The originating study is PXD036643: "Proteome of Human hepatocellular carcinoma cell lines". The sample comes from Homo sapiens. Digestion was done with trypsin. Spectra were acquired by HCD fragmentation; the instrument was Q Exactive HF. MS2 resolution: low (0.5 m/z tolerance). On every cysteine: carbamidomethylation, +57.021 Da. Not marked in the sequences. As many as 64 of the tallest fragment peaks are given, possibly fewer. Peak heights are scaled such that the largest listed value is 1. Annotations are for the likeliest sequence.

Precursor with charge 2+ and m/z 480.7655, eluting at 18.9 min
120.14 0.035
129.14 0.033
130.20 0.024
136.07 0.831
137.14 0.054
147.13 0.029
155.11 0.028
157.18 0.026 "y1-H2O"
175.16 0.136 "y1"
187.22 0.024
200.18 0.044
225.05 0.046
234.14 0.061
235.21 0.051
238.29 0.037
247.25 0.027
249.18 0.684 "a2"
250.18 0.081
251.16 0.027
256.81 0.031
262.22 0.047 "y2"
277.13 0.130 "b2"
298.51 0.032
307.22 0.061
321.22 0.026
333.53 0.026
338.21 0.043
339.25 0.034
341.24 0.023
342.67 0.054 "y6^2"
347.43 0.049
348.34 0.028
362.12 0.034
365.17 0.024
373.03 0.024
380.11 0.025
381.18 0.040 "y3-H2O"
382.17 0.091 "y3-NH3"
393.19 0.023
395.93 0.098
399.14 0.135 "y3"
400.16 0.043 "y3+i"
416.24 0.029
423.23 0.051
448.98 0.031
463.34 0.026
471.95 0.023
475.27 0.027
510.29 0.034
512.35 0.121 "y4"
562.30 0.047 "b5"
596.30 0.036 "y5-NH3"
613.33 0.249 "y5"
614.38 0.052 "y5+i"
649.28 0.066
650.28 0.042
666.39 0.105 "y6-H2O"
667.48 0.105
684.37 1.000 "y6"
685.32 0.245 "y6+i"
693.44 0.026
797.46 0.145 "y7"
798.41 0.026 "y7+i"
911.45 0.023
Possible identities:
1. YIATIHSR (confident, 99%)
Precursor error: -2.5 ppm; Intensity explained: 58%; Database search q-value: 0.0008; Protein: Nuclear pore complex protein Nup205 (NUP205, Q92621); Measured neutral mass: 959.516 Da; Peptide ends: one end was not made by the enzyme